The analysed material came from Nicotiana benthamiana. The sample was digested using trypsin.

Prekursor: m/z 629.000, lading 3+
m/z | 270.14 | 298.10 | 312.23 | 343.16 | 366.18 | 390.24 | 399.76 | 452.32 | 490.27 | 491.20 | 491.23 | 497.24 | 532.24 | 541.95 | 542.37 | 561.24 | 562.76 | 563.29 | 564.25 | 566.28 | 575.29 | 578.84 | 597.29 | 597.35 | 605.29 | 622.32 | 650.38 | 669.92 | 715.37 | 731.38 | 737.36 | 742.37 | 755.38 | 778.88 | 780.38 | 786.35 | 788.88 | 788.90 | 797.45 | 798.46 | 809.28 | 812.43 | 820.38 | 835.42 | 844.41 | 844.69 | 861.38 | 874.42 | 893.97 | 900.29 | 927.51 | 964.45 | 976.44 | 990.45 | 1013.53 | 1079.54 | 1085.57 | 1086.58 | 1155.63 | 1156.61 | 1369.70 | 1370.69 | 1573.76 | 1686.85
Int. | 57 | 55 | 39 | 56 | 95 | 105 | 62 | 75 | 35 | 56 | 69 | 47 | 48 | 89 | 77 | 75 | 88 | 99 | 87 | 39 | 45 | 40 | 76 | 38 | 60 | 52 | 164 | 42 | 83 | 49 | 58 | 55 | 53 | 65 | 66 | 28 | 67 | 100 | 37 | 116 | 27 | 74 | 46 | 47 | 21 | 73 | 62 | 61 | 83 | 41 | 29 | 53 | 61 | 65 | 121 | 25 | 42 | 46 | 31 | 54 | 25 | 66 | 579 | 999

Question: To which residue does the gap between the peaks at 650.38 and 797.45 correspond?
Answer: The gap comes to 147.07. The residue that fits is phenylalanine (F), residue mass 147.07.

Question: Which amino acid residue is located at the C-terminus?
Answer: Lysine [K].

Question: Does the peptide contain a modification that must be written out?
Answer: Yes. The peptide carries the following: oxidation on M5.

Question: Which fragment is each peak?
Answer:
m/z 390.24: y3 +KDK
m/z 650.38: y5 +FL
m/z 797.45: y6 +F
m/z 1013.53: y8 +SE
m/z 1369.70: y12
m/z 1573.76: y14 +GM(ox)
m/z 1686.85: y15 +I
m/z 312.23: b3 +VVI
m/z 812.43: b15^2+
m/z 778.88: y14-NH3^2+
m/z 835.42: y15-NH3^2+

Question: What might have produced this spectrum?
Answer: VVIGM(ox)DVAASEFFLKDK
Confidence in the match: high, 98%

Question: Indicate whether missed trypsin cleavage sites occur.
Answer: Missed cleavages: 1; C-terminal to K15.

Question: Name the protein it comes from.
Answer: phosphopyruvate hydratase (LOC107792078, A0A1S3ZZL0, Nicotiana tabacum), residues 245 to 261.

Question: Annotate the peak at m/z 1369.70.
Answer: m/z 1369.70 = y12; the last 12 residues (DVAASEFFLKDK), charge 1+.